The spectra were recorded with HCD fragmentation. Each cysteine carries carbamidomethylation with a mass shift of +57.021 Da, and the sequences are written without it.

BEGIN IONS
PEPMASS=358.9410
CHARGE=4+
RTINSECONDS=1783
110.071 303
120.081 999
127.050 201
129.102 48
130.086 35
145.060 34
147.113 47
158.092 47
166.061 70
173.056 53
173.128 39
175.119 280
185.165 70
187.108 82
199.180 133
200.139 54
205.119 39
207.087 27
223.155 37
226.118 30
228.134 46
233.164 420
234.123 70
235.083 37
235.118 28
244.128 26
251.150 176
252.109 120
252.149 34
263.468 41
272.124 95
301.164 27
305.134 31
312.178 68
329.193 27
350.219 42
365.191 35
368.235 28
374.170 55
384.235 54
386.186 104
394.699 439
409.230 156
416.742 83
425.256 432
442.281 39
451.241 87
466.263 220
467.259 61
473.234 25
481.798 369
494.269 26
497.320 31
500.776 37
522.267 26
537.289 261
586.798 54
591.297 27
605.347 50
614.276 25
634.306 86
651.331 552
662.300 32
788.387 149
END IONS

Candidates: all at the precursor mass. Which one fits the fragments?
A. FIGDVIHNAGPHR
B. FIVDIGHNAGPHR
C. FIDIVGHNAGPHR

A. Looking at matched b and y ions, we get 13 for A, 10 for B and 10 for C.

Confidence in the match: secure, 99%
Fragment assignments:
imm. H	110.071
imm. F	120.081
internal GD-CO	145.060
y1-NH3+	158.092
internal GD	173.056
y1+	175.119
y3++	205.119
internal IH-CO	223.155
internal AGP	226.118
a2+	233.164
internal PH	235.118
internal IH	251.150
internal HN	252.109
y7+++	263.468
internal GDV	272.124
y8+++	301.164
y2+	312.178
internal VIH	350.219
internal IHN	365.191
y7-NH3++	386.186
y7++	394.699
y3+	409.230
y8++	451.241
y9++	500.776
y5+	537.289
y11++	586.798
y6-NH3+	634.306
y6+	651.331
y7+	788.387